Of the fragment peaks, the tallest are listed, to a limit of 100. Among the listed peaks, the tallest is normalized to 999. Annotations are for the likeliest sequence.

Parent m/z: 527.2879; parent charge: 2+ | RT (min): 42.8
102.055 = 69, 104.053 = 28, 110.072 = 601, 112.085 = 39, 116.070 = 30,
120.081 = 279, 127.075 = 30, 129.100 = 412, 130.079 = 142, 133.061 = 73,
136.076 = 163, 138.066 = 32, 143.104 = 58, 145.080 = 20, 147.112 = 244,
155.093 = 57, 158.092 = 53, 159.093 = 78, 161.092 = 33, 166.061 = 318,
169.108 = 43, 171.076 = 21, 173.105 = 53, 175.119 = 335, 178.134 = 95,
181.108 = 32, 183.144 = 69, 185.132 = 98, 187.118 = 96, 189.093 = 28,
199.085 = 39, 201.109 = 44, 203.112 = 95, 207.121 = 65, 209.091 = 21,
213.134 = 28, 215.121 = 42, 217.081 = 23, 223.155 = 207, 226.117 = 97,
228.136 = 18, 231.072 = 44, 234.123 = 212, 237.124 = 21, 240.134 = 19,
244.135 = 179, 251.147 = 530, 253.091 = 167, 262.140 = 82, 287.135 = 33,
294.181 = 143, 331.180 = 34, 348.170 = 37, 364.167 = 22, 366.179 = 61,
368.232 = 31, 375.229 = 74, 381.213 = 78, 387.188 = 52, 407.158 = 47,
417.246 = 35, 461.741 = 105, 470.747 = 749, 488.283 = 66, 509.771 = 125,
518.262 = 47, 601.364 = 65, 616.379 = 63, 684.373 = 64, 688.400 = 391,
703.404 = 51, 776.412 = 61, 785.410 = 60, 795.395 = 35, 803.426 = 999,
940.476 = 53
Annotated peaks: 102.06 -> Imm-E | 110.07 -> Imm-H | 158.09 -> y1-NH3 | 175.12 -> y1 | 223.16 -> a2 | 251.15 -> b2 | 287.14 -> y2-NH3 | 348.17 -> b3-H2O | 366.18 -> b3 | 387.19 -> int. DSLA | 417.25 -> y3 | 461.74 -> y8-H2O 2+ | 470.75 -> y8 2+ | 488.28 -> y4 | 601.36 -> y5 | 688.40 -> y6 | 785.41 -> y7-H2O | 803.43 -> y7
Putative peptide: LHDSLALER
Assignment confidence: 99%
Molecular formula: C45H76N14O15 | Calculated mass: 1052.5615 Da | Mass error: -0.2 ppm | Share of listed intensity explained: 49% | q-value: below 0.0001 | Observed mass: 1052.561 Da | Order not fixed by the main ion series: L7-E8

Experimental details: Sample origin: Gallus gallus. Experimental condition: strain: specific-pathogen-free White Leghorn; material: spleen; time: 4 days post-infection. Protease for the digest: trypsin. MS/MS acquired on Q Exactive.